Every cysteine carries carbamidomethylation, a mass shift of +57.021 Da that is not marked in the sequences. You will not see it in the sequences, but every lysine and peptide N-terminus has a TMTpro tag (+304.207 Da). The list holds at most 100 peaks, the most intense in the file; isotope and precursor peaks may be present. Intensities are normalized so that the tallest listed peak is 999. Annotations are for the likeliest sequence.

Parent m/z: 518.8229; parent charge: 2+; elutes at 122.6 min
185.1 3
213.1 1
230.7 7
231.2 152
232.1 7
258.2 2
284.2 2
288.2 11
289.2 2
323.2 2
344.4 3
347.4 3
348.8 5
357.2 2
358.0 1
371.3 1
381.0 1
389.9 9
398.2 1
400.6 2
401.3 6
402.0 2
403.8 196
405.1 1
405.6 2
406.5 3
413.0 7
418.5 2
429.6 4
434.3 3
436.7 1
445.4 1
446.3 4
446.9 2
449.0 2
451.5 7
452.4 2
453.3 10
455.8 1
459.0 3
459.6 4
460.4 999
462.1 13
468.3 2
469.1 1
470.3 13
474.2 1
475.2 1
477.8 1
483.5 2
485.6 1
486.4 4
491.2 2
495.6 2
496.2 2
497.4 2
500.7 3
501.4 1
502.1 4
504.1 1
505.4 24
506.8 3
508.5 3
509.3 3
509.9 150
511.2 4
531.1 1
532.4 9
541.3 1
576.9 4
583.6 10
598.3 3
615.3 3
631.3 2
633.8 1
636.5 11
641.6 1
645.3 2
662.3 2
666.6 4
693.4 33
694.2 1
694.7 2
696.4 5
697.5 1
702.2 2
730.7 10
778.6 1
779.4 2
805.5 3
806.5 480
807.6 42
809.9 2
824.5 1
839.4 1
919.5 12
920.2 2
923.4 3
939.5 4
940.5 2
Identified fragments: 231.2: y2 +LV | 505.4: b2 +TV | 693.4: b4 +MG | 806.5: b5 +I | 509.9: precursor-H2O^2 | 694.2: b4 13C | 807.6: b5 13C
Possible sequences:
- TVMGILV, 99%
Modified residues: only the fixed ones
Calculated mass: 1035.6323 Da
Matched intensity: 37%
Backbone bonds with an ion: 3 of 6
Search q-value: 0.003
Protein: S-arrestin (Sag, P20443)
Species: Mus musculus
Peptide ends: one end was not made by the enzyme
Order not shown by the fragments: T1-V2, M3-G4, L6-V7

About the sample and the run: The specimen is from Mus musculus. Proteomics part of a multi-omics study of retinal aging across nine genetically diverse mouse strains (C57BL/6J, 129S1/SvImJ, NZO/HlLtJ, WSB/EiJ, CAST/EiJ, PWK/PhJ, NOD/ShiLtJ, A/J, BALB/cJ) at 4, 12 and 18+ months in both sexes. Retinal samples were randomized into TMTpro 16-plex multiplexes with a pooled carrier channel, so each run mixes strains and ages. The sample: material: retina; mixed conditions: nine mouse strains at 4, 12 and 18 months, both sexes, plus pooled carrier channel. The digest was prepared with trypsin. Spectra from Orbitrap Eclipse, fragmentation method CID. Fragment m/z values are accurate only to about 0.5.